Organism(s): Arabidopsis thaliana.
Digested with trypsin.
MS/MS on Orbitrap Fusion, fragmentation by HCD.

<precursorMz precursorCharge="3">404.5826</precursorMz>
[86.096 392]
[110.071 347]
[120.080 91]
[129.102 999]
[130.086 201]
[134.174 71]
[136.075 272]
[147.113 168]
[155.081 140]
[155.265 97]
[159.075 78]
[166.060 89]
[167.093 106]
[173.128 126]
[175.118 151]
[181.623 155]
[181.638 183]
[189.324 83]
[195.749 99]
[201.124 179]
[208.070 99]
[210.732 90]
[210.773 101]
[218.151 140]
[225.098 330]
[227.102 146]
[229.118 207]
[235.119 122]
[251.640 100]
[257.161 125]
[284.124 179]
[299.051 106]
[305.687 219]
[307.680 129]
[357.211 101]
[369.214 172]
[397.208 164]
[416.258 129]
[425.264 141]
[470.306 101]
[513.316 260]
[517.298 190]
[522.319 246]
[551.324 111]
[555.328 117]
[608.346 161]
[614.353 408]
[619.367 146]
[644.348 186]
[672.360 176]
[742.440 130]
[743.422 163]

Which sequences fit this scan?
KDLIKPGEIAK [0.99]

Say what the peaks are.
147.113	y1
218.151	y2
517.298	y5
614.353	y6
307.680	y6++
742.440	y7
357.211	b3
470.306	b4
129.102	y1-H2O
130.086	y1-NH3
201.124	y2-NH3
227.102	b2-NH3
284.124	internal PGE
397.208	internal PGEI
86.096	Imm-L/I

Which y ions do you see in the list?
y1, y2, y5, y6 and y7.

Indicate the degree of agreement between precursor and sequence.
The mass error is -2.1 ppm, as the calculated m/z is 404.5835.